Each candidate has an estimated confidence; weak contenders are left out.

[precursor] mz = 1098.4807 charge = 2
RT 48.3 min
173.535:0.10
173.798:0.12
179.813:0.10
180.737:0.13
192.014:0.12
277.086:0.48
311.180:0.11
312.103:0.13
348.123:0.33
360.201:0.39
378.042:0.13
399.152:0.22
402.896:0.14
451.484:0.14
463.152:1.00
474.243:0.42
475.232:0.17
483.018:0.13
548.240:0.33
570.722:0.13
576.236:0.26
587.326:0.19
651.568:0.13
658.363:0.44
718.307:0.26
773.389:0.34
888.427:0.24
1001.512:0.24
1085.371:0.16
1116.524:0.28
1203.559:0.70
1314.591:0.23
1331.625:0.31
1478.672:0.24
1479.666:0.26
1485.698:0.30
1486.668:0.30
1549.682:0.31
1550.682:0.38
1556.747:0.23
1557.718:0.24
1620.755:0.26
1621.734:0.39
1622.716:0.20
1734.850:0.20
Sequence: M[Oxidation]EADIAAM[Oxidation]QSDLDDALNGQR [very strong]
PTMs: oxidation on M1 and oxidation on M8 | Chemical formula: C86H142N26O37S2 | Calculated mass: 2194.9471 Da | Precursor mass error: -0.1 ppm | Share of listed intensity explained: 70% | Bonds covered: 16 of 19 | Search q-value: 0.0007 | From protein: Paramyosin (MEDL_24660, A0A8S3RM96) | Taxon: Mytilus edulis | Neutral mass: 2194.947 Da
Peak identities:
277.086,b2
348.123,b3
360.201,y3
399.152,b4-CH4SO
463.152,b4
474.243,y4
548.240,a5
576.236,b5
587.326,y5
658.363,y6
718.307,b7
773.389,y7
888.427,y8
1001.512,y9
1116.524,y10
1203.559,y11
1314.591,y12-NH3
1331.625,y12
1478.672,y13
1479.666,y13 iso1
1485.698,y14-CH4SO
1549.682,y14
1550.682,y14 iso1
1620.755,y15

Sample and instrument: Sample: Mytilus edulis. Proteins were proteolysed with trypsin. MS instrument: Orbitrap Fusion.